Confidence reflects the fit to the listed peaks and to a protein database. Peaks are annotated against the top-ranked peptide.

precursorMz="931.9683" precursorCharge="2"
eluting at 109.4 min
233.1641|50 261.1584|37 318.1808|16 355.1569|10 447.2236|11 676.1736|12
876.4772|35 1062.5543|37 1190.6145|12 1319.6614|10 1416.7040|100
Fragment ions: 876.4772 y8 | 1062.5543 y9 | 1190.6145 y10 | 1319.6614 y11 | 1416.7040 y12 | 261.1584 b2 | 318.1808 b3 | 447.2236 b4 | 233.1641 a2
Assignment: FLGEPEQWSTAIDTLR
Confidence in the match: fairly high
Mods: none
Calculated mass: 1861.9210 Da
Error: +0.5 ppm
Bond coverage: 7 of 15
Protein: Threonine--tRNA ligase (thrS, A0AAD3X8C7)
Position in protein: 444-459
Precursor neutral mass: 1861.922 Da

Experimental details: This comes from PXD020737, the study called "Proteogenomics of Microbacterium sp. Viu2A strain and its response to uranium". Species: Microbacterium sp. Sample details: strain: Viu2A. The protease used was trypsin. The spectra were recorded on Q Exactive HF.